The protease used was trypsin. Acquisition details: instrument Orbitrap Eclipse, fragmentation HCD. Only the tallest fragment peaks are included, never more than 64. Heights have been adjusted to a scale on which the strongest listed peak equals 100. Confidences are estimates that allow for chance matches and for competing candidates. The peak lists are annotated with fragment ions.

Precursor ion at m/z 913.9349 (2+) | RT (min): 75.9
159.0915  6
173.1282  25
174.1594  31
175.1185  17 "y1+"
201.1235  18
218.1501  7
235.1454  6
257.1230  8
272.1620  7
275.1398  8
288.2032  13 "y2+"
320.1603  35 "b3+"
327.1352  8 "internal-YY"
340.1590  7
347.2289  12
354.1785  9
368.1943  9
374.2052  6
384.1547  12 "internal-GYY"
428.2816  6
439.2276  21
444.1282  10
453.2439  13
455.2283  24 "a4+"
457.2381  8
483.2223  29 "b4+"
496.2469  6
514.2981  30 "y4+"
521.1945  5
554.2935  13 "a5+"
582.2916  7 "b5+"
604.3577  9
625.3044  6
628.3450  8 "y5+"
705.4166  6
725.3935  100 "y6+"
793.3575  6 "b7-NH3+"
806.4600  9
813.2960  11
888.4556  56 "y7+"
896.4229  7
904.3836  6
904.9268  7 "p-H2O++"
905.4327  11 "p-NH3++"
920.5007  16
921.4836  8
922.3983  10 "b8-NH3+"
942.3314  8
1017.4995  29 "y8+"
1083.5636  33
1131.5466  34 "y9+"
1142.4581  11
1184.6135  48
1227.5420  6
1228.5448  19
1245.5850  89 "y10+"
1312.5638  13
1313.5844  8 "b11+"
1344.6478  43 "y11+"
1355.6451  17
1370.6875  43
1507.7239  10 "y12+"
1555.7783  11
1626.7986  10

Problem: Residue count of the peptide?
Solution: Residues: 15.

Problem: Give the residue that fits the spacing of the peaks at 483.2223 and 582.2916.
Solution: With a residue mass of 99.0684, valine (V) matches the gap of 99.0693.

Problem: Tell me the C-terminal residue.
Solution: Arginine, written R.

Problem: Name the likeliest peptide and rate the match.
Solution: VGYYVNNEYPNPELR 0.99